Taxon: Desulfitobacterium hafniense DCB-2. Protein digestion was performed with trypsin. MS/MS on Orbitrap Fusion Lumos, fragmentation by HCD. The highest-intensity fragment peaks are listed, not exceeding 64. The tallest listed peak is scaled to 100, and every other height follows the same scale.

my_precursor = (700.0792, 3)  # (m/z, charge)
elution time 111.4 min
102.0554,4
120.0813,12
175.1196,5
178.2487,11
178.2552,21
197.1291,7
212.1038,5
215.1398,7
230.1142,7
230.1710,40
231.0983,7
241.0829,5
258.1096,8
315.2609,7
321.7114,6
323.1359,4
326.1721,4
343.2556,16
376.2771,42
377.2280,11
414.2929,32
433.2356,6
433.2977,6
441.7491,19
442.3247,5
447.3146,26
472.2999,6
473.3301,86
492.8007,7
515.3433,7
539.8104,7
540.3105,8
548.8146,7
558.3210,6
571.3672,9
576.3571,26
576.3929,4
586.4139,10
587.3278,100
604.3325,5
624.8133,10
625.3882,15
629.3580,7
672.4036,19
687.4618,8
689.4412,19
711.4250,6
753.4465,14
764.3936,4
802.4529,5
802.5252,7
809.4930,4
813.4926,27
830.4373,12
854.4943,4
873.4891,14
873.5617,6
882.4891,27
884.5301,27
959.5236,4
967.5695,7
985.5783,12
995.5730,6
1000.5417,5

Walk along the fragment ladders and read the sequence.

In neutral form, the 3+ precursor at m/z 700.0792 has a mass of 2097.216 Da.

y ions, from the C-terminus, starting at water plus a proton (19.018):
y1 376.2771: +357.2593 = K(+229.16)
y2 447.3146: +71.0375 = A
y3 576.3571: +129.0425 = E
y4 689.4412: +113.0841 = L/I
y5 802.5252: +113.0840 = L/I
y6 873.5617: +71.0365 = A
From the last y ion to the whole peptide (MH+): 1224.66 = an unresolved gap

b-ion series, N-terminus onward, starting at 1.007 (a proton):
b1 343.2556: +342.2483 = L/I with the terminal +229.16
b2 414.2929: +71.0373 = A
b4 625.3882: +211.0953 = a gap, perhaps N + P
b5 753.4465: +128.0583 = Q
b6 882.4891: +129.0426 = E
b7 995.5730: +113.0839 = L/I

Given the precursor mass, the b ion at 995.5730 and the y ion at 873.5617 break bonds that are 230.10 apart: a gap, perhaps E + T, or M + V

Reading, N- to C-terminus: (tmt)-LA[gap 211.0953]QEL[gap 230.10]ALLEAK(tmt) (unresolved stretches are given as masses). Leu and Ile weigh the same, so both are written L.

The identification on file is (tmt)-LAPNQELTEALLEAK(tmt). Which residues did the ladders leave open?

- PN: calculated 211.096, observed 211.0953
- TE: calculated 230.090, observed 230.10
Total: 2097.209 Da calculated, 2097.216 Da from the precursor.

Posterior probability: 99%
Peak identities: y1 376.2771, tag ion 230.1710, b2 414.2929, b6 882.4891, y2 447.3146, y3 576.3571, y4 689.4412, b1 343.2556, b4 625.3882, b5 753.4465, y7-NH3 985.5783, y5 802.5252, a1 315.2609, y7-H2O^2+ 492.8007, b7 995.5730, y6 873.5617, immonium E 102.0554, a6 854.4943